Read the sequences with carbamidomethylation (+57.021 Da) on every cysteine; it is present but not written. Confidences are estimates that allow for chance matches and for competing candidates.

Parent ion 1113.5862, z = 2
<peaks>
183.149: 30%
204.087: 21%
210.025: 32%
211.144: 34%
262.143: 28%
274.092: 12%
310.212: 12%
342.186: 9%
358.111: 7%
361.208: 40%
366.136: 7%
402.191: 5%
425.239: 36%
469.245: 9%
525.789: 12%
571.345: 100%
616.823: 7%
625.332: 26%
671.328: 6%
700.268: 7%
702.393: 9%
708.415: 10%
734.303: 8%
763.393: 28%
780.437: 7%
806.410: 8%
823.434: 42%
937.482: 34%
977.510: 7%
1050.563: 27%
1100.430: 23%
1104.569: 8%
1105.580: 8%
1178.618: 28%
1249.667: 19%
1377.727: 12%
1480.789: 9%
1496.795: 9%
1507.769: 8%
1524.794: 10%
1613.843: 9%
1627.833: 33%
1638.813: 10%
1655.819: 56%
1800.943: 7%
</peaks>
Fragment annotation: y2 +DK 262.143 | y3 +V 361.208 | y5 +PL 571.345 | y6 +M 702.393 | y8 +QF 977.510 | b6 708.415 | b7 +D 823.434 | b8 +N 937.482 | b9 +L 1050.563 | b9(2+) 525.789 | b10 +Q 1178.618 | b11 +A 1249.667 | b11(2+) 625.332 | b12 +Q 1377.727 | b13 +F 1524.794 | b14 +M 1655.819 | b7-NH3 806.410 | b11-NH3(2+) 616.823 | b13-NH3 1507.769 | b14-NH3 1638.813 | a13 1496.795 | a14 1627.833 | parent-H2O(2+) 1104.569 | internal-PI-CO 183.149 | internal-PI 211.144 | internal-PLV 310.212 | internal-MPL 342.186 | internal-PLVD 425.239
Peptide matches:
- [Carbamyl]-QVRPIADNLQAQFMPLVDK - leaning, 65%
- another sequence or form - doubtful, 35%
Neutral mass: 2225.158 Da

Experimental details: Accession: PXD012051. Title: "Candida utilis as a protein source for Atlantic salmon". Species of origin: Salmo salar. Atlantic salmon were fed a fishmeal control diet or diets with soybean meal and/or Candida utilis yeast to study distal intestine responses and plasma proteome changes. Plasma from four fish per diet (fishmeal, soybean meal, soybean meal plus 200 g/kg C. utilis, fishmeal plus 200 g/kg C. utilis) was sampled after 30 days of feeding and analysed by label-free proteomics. Enzyme used for proteolysis: trypsin. The data come from Q Exactive.